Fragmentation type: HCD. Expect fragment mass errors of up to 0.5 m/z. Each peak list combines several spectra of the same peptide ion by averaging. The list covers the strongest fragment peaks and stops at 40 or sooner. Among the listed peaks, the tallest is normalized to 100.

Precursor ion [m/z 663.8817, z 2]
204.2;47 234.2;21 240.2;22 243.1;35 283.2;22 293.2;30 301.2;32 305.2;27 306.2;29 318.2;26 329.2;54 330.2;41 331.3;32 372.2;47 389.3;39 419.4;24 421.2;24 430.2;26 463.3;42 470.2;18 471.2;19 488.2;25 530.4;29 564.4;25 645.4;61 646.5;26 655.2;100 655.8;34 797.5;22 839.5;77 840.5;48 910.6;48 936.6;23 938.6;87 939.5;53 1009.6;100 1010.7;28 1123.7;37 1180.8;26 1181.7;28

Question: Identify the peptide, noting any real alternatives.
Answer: LMERPIVVANGK (almost certain)

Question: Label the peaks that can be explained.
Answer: 655.2: parent-H2O++ | 1009.6: b9 | 938.6: b8 | 839.5: b7 | 939.5: b8 13C | 840.5: b7 13C | 204.2: y2 | 389.3: y4 | 1123.7: b10 | 530.4: b4 | 1010.7: b9 13C | 318.2: y3 | 1180.8: b11 | 488.2: y5 | 936.6: y9-NH3 | 797.5: y8 | 471.2: y5-NH3